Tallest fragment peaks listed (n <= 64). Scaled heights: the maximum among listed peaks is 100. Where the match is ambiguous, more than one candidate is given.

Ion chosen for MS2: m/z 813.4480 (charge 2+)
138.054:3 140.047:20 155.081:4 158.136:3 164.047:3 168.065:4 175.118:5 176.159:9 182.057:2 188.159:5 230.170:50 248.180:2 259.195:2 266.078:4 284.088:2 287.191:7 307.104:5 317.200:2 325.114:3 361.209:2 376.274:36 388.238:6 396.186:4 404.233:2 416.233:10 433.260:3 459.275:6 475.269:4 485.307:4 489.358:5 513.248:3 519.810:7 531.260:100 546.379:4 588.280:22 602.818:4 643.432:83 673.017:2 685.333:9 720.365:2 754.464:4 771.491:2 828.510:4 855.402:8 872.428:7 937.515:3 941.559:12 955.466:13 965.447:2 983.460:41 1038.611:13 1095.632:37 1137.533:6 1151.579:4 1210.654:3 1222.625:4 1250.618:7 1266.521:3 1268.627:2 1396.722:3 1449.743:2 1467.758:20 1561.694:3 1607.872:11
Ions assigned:
int(GP) 155.081
tag ion 230.170
a1 259.195
b1 287.191
y1 376.274
a2 388.238
int(PP(ox)GQ) 396.186
b2 416.233
y2 489.358
b3-H2O 513.248
y8++ 519.810
b3 531.260
y3 546.379
b4 588.280
y4 643.432
b5 685.333
y5-NH3 754.464
y5 771.491
y6 828.510
b7 855.402
y7 941.559
a8 955.466
b8-H2O 965.447
b8 983.460
y8 1038.611
y9 1095.632
b10 1137.533
y10 1210.654
a11 1222.625
b11 1250.618
Leading candidate: (tmt)-GEDGPP(ox)GQPGIK(tmt)
Certainty: 90%
Chemical formula: C65[13C]8H118N16[15N]2O23
Precursor mass error: -0.7 ppm
Share of listed intensity explained: 76%
Bond coverage: 11 of 11
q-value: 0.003
Source protein: Uncharacterized protein (NEMVEDRAFT_v1g205488, A7S1U6)
Residues: 516-527
Taxon: Nematostella vectensis
Measured neutral mass: 1624.881 Da

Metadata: Source species: Nematostella vectensis. The sample: material: decellularized mesoglea (extracellular matrix). Protease: trypsin. Instrument: Q Exactive.